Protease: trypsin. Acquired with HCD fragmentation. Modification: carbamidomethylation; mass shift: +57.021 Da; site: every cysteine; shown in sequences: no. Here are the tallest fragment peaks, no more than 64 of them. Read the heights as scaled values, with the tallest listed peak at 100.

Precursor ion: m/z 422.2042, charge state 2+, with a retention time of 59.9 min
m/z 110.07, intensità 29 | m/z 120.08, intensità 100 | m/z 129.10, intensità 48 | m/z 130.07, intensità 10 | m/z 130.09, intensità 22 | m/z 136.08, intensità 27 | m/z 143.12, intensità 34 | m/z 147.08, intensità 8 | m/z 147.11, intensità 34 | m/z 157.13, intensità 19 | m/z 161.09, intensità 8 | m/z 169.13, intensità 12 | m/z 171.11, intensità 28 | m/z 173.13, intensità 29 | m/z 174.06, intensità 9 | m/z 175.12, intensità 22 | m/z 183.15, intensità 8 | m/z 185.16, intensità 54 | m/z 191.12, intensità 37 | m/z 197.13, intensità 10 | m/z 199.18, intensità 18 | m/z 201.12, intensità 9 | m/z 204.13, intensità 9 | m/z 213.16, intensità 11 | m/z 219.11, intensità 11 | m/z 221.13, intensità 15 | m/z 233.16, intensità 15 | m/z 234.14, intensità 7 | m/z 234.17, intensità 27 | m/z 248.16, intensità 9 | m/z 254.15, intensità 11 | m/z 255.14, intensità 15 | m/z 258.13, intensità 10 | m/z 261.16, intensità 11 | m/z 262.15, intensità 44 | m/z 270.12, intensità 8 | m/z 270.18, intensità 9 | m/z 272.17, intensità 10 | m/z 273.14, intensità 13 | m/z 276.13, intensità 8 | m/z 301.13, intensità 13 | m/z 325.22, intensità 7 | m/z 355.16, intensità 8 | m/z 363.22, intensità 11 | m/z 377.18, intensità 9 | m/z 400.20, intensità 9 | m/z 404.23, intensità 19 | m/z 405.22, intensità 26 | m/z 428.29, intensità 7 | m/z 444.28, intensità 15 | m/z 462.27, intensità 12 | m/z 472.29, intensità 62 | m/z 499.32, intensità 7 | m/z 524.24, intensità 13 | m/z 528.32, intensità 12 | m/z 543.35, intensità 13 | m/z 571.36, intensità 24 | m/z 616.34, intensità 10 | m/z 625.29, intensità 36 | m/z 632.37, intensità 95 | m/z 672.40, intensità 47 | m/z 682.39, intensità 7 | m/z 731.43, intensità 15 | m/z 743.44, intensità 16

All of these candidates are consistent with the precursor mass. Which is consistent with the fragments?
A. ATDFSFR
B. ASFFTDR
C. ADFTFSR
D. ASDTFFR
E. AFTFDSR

Result: E, AFTFDSR. Per candidate, the matched b and y ions number 1 for A, 1 for B, 2 for C, 1 for D and 6 for E.

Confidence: 98%
Identified fragments: immonium F 120.08 | y(1) 175.12 | a(2) 191.12 | b(2) 219.11 | y(2) 262.15 | y(3) 377.18 | y(4) 524.24 | y(5) 625.29